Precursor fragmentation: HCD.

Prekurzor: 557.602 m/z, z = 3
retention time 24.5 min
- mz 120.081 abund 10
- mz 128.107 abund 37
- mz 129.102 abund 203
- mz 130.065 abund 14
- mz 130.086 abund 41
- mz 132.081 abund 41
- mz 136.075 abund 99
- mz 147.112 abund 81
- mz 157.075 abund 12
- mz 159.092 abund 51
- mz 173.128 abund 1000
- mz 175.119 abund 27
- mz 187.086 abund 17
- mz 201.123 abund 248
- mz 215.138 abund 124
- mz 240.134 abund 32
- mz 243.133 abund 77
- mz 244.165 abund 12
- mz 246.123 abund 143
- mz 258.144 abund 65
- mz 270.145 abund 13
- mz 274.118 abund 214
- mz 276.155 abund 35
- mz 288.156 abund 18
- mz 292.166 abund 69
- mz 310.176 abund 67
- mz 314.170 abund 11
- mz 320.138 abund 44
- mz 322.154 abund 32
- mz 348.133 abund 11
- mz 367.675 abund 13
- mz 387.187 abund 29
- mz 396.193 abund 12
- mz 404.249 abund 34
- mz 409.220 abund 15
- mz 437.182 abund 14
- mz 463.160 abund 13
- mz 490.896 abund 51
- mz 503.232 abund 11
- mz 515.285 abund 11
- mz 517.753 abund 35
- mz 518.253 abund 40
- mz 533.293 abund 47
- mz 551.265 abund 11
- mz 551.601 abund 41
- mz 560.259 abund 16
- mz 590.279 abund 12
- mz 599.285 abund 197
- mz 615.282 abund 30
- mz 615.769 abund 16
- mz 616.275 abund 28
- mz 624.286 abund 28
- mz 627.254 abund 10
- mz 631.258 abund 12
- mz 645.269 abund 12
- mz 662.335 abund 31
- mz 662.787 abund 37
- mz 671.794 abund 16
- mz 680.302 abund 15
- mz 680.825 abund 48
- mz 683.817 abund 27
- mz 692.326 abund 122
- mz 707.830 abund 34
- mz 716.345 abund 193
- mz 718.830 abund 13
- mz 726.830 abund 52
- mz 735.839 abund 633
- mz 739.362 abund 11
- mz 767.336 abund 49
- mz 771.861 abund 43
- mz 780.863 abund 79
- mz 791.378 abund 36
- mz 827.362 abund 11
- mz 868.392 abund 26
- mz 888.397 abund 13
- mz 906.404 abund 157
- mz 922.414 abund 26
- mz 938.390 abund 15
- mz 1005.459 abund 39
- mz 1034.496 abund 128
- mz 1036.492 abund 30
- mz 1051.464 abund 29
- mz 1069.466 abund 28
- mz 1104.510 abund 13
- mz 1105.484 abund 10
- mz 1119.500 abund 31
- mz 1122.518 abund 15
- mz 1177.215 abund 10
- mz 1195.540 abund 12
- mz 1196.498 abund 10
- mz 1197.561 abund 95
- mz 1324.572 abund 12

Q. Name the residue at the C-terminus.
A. K = lysine.

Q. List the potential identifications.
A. SLSWYKDEEEKEK [very high, 99%]

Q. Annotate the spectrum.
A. 129.102 = y1-H2O; 130.086 = y1-NH3; 136.075 = imm Y; 147.112 = y1; 159.092 = imm W; 173.128 = a2; 201.123 = b2; 246.123 = internal SW-CO; 258.144 = y2-H2O; 270.145 = b3-H2O; 274.118 = internal SW; 276.155 = y2; 288.156 = b3; 292.166 = internal YK; 387.187 = y6-H2O^2+; 396.193 = y6^2+; 404.249 = y3; 437.182 = internal SWY; 490.896 = y11^3+; 515.285 = y4-H2O; 517.753 = y8^2+; 518.253 = y8^2+ iso1; 533.293 = y4; 551.601 = prec-H2O^3+; 590.279 = y9-H2O^2+; 599.285 = y9^2+; 662.335 = y5; 683.817 = y10-NH3^2+; 692.326 = y10^2+; 726.830 = y11-H2O^2+; 735.839 = y11^2+; 791.378 = y6; 888.397 = y7-H2O; 906.404 = y7; 1034.496 = y8; 1197.561 = y9